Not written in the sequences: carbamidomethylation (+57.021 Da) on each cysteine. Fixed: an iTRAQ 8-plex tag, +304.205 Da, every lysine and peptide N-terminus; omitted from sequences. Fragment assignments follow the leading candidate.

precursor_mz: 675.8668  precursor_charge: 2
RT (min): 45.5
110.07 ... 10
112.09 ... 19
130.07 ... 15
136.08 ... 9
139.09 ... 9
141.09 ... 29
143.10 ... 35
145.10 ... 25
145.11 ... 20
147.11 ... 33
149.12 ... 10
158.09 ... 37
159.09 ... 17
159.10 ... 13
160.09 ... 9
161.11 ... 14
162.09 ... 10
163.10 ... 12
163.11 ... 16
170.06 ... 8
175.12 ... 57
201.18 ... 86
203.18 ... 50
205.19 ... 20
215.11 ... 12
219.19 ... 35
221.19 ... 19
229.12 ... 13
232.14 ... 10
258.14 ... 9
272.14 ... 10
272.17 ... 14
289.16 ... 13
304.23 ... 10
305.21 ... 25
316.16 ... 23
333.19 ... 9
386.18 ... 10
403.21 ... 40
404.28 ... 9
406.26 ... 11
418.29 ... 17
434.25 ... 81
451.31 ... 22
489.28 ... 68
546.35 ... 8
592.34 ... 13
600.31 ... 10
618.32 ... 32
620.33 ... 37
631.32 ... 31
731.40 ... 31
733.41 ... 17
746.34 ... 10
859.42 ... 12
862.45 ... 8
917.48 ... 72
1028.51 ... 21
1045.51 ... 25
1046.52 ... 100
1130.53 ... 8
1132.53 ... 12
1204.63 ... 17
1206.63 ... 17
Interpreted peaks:
b1 434.25
y8 917.48
y5 489.28
y1 175.12
y1-17 158.09
b2 620.33
y6 618.32
y7 731.40
y3-17 316.16
imm R-17 112.09
imm W 159.09
b3 733.41
a2 592.34
y2-17 215.11
a1 406.26
y2 232.14
y6-18 600.31
internal GVT 258.14
y3 333.19
b4 862.45
Top hit: EWIEGVTGR - very high, 99%
Mods: only the fixed ones | Calculated monoisotopic mass: 1349.7246 Da | Precursor error: -4.1 ppm | Intensity explained: 38% | Backbone bonds with an ion: 7 of 8 | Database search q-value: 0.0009 | From protein: Calponin-1 (CNN1, P51911) | Protein positions: 36-44 | Taxon: Homo sapiens | Order not shown by the fragments: G5-V6

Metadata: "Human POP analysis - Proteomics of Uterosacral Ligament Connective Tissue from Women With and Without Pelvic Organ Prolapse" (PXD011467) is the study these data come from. The sample was obtained from Homo sapiens. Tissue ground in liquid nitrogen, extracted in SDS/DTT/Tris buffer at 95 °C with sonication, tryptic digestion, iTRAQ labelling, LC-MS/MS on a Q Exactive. Sample details: material: uterosacral ligament connective tissue. The protease used was trypsin. The mass spectrometer was Q Exactive.